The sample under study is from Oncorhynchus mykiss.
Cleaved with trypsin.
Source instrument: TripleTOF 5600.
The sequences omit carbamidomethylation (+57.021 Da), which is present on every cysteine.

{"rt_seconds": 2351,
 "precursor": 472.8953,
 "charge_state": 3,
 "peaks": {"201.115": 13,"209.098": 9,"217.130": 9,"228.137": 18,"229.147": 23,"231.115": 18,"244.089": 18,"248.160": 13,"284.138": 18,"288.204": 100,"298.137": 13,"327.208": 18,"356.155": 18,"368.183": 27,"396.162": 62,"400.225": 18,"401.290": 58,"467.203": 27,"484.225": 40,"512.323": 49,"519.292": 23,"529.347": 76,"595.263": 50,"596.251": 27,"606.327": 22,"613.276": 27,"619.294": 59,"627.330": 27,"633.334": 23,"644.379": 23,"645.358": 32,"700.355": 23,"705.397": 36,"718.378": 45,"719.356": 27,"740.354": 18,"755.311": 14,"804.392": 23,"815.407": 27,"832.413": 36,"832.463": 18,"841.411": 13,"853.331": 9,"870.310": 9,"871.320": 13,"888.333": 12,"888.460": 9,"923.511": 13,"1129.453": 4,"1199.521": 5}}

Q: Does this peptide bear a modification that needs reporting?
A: Nope.

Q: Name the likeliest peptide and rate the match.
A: EFHAQCDQLLR, probability 0.99

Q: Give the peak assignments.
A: y2 +LR 288.204, y3 +L 401.290, y4 +Q 529.347, y5 +D 644.379, b5 613.276, b7 +CD 888.333, y4-NH3 512.323, b4-H2O 467.203, b5-H2O 595.263, b5-NH3 596.251, b5-H2O 2+ 298.137

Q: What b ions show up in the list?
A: b5 and b7.

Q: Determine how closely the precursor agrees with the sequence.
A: The error is +1.8 ppm relative to the theoretical m/z of 472.8945.

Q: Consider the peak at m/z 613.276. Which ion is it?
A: m/z 613.276: b5, the first 5 residues (EFHAQ), charge 1+.

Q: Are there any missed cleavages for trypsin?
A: Zero.